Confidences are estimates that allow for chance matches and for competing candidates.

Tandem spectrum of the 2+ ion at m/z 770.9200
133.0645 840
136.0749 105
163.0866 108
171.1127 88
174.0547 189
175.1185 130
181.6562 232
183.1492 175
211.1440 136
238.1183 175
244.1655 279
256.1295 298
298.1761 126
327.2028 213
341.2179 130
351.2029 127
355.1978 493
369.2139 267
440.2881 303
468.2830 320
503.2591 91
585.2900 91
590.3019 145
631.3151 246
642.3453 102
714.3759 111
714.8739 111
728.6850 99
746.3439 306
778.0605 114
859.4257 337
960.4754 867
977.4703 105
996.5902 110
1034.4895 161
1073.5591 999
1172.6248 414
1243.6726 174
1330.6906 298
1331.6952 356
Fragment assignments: 175.1185 -> y1 +R, 503.2591 -> y4 +QAE, 631.3151 -> y5 +Q, 746.3439 -> y6 +D, 859.4257 -> y7 +L, 960.4754 -> y8 +T, 1073.5591 -> y9 +L, 1172.6248 -> y10 +V, 1243.6726 -> y11 +A, 1330.6906 -> y12 +S, 714.3759 -> y13^2 +P, 211.1440 -> b2 +LP, 298.1761 -> b3 +S, 369.2139 -> b4 +A, 468.2830 -> b5 +V, 351.2029 -> b4-H2O, 183.1492 -> a2, 341.2179 -> a4, 440.2881 -> a5, 171.1127 -> int. AV, 238.1183 -> int. PSA-H2O, 256.1295 -> int. PSA, 355.1978 -> int. PSAV, 714.8739 -> y13^2 iso1, 1331.6952 -> y12 iso1
Rank 1: LPSAVLTLDQQAER (confidence 99%)
PTMs: none
Elemental formula: C66H113N19O23
Monoisotopic mass: 1539.8257 Da
Error: -0.1 ppm
Explained intensity: 71%
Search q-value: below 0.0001
Precursor neutral mass: 1539.825 Da

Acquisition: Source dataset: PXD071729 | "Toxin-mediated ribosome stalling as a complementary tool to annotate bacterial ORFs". Source species: Mycobacterium tuberculosis H37Rv. The proteins underwent trypsin digestion. These spectra were measured on Orbitrap Eclipse.